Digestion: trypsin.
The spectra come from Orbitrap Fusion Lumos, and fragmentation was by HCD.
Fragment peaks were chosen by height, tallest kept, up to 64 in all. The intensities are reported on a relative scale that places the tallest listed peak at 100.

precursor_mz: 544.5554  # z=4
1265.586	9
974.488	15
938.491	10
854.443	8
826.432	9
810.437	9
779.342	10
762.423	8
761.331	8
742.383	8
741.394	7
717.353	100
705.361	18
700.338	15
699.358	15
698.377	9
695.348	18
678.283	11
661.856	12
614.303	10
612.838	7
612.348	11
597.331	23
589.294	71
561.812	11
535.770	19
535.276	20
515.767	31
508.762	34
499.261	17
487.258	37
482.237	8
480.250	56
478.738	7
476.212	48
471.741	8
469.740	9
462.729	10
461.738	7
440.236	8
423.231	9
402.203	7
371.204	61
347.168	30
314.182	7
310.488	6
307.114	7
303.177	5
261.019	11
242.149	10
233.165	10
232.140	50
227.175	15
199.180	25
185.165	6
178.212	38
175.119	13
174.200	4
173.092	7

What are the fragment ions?
y1+ 175.119
a2+ 199.180
b2+ 227.175
y2+ 303.177
y3+ 440.236
y6++ 469.740
y8++ 561.812
y9++ 597.331
y10++ 661.856
y11++ 705.361
y5+ 810.437
y14++ 854.443
y6+ 938.491

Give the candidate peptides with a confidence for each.
LILQGQLSEAALQK(+114.04)QHQR
Probability correct: 0.99

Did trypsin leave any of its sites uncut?
No missed cleavages.